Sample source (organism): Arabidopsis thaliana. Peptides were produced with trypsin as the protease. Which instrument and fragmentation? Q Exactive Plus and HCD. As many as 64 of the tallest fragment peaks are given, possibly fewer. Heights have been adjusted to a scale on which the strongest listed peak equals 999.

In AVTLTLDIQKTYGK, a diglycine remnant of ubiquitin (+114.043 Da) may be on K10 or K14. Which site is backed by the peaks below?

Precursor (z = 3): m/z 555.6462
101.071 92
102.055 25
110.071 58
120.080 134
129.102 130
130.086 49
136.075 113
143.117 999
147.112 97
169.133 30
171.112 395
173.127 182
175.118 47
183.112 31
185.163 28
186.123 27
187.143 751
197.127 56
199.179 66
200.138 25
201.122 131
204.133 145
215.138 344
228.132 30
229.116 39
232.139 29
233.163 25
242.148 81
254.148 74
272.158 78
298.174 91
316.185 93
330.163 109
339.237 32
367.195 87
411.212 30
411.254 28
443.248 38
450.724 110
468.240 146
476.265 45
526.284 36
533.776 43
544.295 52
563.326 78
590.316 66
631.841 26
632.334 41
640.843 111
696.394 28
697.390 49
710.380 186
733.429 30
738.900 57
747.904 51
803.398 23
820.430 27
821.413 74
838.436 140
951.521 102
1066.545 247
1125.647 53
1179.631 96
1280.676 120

The peptide is AVTLTLDIQK[GG]TYGK, with the modification on K10. It is K10, and not K14, that fits y1 at 147.112, y2 at 204.133 and y4 at 468.240.

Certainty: high
Peak labels: 143.117 [a2], 187.143 [TL-CO internal], 171.112 [b2], 215.138 [TL internal], 1066.545 [y8], 710.380 [y5], 173.127 [VT-CO internal], 468.240 [y4], 204.133 [y2], 838.436 [y6], 201.122 [VT internal], 129.102 [y1-H2O], 1280.676 [y10], 136.075 [Y immonium], 640.843 [y10++], 330.163 [TLD internal], 951.521 [y7], 147.112 [y1], 1179.631 [y9], 316.185 [TLT internal], 101.071 [Q immonium], 298.174 [TLT-H2O internal], 367.195 [y3], 242.148 [IQ internal], 272.158 [b3], 821.413 [y6-NH3], 254.148 [b3-H2O], 590.316 [y9++], 738.900 [y12-H2O++], 197.127 [TL-H2O internal], 747.904 [y12++], 697.390 [y11++], 130.086 [y1-NH3], 476.265 [y7++], 533.776 [y8++], 632.334 [y10-NH3++], 229.116 [LD internal], 443.248 [LTLD internal], 183.112 [VT-H2O internal], 411.212 [y6-NH3++], 696.394 [b7-H2O], 820.430 [y6-H2O], 186.123 [y2-H2O], 631.841 [y10-H2O++]